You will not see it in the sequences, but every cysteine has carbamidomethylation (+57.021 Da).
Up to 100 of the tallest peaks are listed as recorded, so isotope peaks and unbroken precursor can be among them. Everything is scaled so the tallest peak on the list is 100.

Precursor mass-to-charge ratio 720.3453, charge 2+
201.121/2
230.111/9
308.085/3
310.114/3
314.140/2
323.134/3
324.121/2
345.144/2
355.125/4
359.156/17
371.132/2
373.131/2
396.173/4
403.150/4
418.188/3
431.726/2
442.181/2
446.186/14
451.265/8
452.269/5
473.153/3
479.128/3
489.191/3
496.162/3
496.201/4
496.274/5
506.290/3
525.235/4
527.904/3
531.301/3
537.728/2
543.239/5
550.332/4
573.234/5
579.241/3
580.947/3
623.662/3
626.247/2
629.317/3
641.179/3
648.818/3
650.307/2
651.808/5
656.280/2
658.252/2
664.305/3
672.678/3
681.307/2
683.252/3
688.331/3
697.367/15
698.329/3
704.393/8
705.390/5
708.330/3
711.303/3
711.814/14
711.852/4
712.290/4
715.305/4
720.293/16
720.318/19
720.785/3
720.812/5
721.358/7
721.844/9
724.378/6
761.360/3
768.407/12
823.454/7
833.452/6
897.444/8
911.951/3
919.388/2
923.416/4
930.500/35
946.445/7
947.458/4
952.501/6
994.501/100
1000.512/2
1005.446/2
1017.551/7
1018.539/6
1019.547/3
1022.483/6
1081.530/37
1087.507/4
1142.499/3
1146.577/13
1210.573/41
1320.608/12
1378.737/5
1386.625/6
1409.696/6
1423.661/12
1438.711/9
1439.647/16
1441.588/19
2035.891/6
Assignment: TQESPEAM[Oxidation]VYLR (0.99)
Modifications: oxidation on M8
Theoretical neutral mass: 1438.6762 Da
Observed mass: 1438.676 Da
Residues the ladder does not order: T1-Q2, Y10-R12
Peaks accounted for:
| m/z | ion |
|---|---|
| 994.501 | y8 |
| 1210.573 | y10 |
| 1081.530 | y9 |
| 930.500 | y8-CH4SO |
| 359.156 | b3 |
| 697.367 | y5 |
| 446.186 | b4 |
| 1146.577 | y10-CH4SO |
| 768.407 | y6 |
| 230.111 | b2 |
| 451.265 | y3 |
| 897.444 | y7 |
| 833.452 | y7-CH4SO |
| 543.239 | b5 |
| 452.269 | y3 13C |
| 550.332 | y4 |
| 418.188 | a4 |

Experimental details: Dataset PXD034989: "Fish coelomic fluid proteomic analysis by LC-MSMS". Proteins were subjected to digestion with trypsin. Which instrument? timsTOF Pro.